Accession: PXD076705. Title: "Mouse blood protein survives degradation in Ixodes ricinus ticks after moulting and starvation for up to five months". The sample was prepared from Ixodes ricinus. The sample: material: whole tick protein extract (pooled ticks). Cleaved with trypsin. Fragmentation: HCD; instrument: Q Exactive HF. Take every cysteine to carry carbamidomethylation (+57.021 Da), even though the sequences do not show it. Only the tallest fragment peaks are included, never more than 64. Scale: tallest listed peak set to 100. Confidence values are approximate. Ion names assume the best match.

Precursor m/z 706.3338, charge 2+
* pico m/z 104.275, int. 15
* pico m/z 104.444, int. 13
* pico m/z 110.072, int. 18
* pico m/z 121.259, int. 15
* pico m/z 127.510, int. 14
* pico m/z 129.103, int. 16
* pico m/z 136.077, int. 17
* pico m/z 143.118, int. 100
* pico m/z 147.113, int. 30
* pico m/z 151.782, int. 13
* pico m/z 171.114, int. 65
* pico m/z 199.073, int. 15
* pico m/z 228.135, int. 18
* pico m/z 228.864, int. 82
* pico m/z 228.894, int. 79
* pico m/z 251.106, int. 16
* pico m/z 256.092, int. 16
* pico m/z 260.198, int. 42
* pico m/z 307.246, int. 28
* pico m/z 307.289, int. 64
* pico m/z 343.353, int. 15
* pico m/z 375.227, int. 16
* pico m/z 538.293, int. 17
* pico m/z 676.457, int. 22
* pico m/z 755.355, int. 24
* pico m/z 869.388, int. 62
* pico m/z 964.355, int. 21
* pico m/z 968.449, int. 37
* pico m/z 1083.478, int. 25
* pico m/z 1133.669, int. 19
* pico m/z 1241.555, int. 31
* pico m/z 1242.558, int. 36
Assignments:
143.118 a2
171.114 b2
869.388 y7
260.198 y2
968.449 y8
1242.558 y11 iso1
1241.555 y11
147.113 y1
1083.478 y9
228.135 b3
136.077 imm Y
538.293 y4
375.227 y3
129.103 y1-H2O
251.106 int. SY
Top candidate: VAGTDVDESYDLK (99%)
Elemental formula: C60H94N14O25
Calculated mass: 1410.6515 Da
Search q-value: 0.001
Observed mass: 1410.653 Da